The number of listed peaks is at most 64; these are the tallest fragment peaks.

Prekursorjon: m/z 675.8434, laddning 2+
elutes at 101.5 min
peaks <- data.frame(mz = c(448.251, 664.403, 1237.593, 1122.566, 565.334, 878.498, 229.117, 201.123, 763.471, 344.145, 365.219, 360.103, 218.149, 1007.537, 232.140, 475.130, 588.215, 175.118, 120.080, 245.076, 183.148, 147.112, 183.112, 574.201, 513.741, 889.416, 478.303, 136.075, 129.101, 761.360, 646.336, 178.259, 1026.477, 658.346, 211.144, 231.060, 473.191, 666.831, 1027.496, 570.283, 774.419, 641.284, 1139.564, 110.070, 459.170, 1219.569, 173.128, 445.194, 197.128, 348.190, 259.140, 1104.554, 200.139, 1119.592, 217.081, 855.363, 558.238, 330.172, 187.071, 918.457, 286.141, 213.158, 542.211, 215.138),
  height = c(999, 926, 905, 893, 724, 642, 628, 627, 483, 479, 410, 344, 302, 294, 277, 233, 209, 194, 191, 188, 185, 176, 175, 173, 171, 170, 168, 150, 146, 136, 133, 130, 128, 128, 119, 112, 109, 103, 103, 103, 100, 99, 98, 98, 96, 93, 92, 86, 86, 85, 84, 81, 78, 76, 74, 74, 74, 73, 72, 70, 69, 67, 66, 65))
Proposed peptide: IDDEDVVSLFAK (prob. 0.99)
Mods: none
Precursor error: +0.6 ppm
Share of listed intensity explained: 67%
Bonds covered: 11 of 11
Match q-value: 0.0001
Order not shown by the fragments: none
Fragment ions: {"120.080": "immonium F", "129.101": "y1-H2O", "147.112": "y1", "200.139": "y2-H2O", "201.123": "a2", "217.081": "internal-DE-CO", "218.149": "y2", "229.117": "b2", "231.060": "internal-DD", "245.076": "internal-DE", "344.145": "b3", "348.190": "y3-NH3", "360.103": "internal-DDE", "365.219": "y3", "445.194": "a4", "459.170": "internal-DEDV", "473.191": "b4", "475.130": "internal-DDED", "478.303": "y4", "565.334": "y5", "588.215": "b5", "664.403": "y6", "666.831": "precursor-H2O++", "763.471": "y7", "878.498": "y8", "1007.537": "y9", "1104.554": "y10-H2O", "1122.566": "y10", "1237.593": "y11"}

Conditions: Conditions of this sample: organism: Saccharomyces cerevisiae. Digestion was done with trypsin. Precursor fragmentation: HCD.